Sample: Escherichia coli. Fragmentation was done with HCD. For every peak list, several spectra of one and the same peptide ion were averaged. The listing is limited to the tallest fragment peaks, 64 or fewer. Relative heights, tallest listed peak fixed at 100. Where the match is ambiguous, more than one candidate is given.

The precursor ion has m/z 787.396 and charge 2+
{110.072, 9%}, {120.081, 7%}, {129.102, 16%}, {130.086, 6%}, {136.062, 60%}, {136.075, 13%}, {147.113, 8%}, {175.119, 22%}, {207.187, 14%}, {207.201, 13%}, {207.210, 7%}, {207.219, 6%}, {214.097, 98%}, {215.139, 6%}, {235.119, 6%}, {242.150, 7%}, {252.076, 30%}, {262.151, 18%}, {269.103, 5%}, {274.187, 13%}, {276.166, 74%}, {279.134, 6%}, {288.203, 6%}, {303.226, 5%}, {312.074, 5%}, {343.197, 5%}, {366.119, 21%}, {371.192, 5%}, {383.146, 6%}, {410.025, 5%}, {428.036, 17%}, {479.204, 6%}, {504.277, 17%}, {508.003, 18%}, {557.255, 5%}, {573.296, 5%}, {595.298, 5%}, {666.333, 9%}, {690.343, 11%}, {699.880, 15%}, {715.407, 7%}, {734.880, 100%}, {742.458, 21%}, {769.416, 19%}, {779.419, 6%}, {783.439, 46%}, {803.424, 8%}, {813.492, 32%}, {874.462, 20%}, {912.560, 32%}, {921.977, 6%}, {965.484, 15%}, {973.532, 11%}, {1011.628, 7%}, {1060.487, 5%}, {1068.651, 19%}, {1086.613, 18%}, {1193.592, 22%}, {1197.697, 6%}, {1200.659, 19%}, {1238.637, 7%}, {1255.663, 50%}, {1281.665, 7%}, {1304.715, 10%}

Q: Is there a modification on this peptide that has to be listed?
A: Yes, list phosphorylation on H2.

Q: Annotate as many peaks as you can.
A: 175.119 -> y1 +R | 276.166 -> y2 +T | 504.277 -> y4 +ID | 690.343 -> y6 +AD | 803.424 -> y7 +I | 874.462 -> y8 +A | 973.532 -> y9 +V | 1086.613 -> y10 +I | 1200.659 -> y11 +N | 110.072 -> imm. H

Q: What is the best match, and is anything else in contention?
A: RH(ph)NIVAIADIDTR [95%]